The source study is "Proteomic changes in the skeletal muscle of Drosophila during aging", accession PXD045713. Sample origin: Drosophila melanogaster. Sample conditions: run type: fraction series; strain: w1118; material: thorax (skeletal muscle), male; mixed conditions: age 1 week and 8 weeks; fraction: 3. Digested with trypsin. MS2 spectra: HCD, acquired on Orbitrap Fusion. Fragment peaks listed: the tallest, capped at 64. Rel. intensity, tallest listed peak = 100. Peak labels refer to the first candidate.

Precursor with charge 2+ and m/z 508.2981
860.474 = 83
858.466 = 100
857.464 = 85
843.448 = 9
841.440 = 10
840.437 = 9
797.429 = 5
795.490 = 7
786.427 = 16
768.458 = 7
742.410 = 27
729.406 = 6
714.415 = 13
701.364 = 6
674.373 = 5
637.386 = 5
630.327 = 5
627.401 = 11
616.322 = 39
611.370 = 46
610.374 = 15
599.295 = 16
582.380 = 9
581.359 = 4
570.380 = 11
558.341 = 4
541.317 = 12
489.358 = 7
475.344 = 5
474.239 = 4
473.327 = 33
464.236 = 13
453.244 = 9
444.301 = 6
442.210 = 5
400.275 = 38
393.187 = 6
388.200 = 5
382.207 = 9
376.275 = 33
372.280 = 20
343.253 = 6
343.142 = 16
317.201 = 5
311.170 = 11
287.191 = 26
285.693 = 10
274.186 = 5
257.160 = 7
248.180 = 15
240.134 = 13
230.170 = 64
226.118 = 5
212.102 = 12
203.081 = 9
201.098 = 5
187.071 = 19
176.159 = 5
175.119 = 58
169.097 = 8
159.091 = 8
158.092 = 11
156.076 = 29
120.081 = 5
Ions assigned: y_1 (175.12); y_2 (274.19); y_5 (616.32); y_6 (729.41); b_1 (287.19); b_2 (400.28); b_4 (611.37); b_5 (742.41); y_1-17 (158.09); y_2-17 (257.16); y_3-17 (388.20); y_5-17 (599.30); a_2 (372.28); a_5 (714.42); int PNM (343.14); int PNMV (442.21); whole tag (230.17)
Best hit: (+229.16)-GLPNMVR
Match confidence: 95%
Formula: C41[13C]4H79N12[15N]O11S; Calculated monoisotopic mass: 1014.5847 Da; Intensity explained: 36%; Bond coverage: 5 of 6; Protein's organism: Drosophila melanogaster; Order not fixed by the main ion series: P3-N4